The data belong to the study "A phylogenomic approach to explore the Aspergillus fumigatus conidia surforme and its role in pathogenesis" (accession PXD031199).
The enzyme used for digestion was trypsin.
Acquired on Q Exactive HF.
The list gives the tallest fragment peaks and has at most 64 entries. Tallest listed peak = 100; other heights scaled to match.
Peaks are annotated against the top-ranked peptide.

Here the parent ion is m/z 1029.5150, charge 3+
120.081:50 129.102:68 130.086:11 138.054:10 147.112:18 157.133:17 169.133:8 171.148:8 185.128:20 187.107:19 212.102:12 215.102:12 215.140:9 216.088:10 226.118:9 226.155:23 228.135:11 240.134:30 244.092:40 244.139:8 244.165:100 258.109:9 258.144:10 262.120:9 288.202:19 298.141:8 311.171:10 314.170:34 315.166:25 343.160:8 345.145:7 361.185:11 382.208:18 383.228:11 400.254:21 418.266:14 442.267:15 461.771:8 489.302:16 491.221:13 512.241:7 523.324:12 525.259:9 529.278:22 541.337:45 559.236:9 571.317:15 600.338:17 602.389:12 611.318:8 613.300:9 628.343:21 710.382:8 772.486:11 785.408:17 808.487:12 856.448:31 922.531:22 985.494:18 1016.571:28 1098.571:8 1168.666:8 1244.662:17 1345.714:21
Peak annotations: y1 +K = 147.11; y2 +P = 244.17; y4 +GV = 400.25; y6 +AE = 600.34; y8 +GQ = 785.41; y9 +A = 856.45; y10 +E = 985.49; y11 +L = 1098.57; b2 +IA = 185.13; b3 +E = 314.17; b4 +K = 442.27; b5 +V = 541.34; b8 +PGL = 808.49; b9 +N = 922.53; b9++ = 461.77; b11 +FV = 1168.67; y1-H2O = 129.10; y1-NH3 = 130.09; y2-H2O = 226.16; y4-NH3 = 383.23; y7-H2O = 710.38; b5-H2O = 523.32; a2 = 157.13; int(LN) = 228.14; int(EK-H2O) = 240.13; int(QD) = 244.09; int(EAG) = 258.11; int(EK) = 258.14; int(NF) = 262.12; int(VQD) = 343.16; int(NFV) = 361.19; int(PGLN) = 382.21; int(PGLNF) = 529.28; int(PGLNFV) = 628.34; imm. F = 120.08
Assignment: IAEKVPGLNFVVQDDESM[+15.9949]LEAGQAEGVPK, 0.99
Modified residues: oxidation on M18
Monoisotopic mass: 3085.5278 Da
Precursor error: -1.5 ppm
Matched intensity: 68%
Precursor neutral mass: 3085.523 Da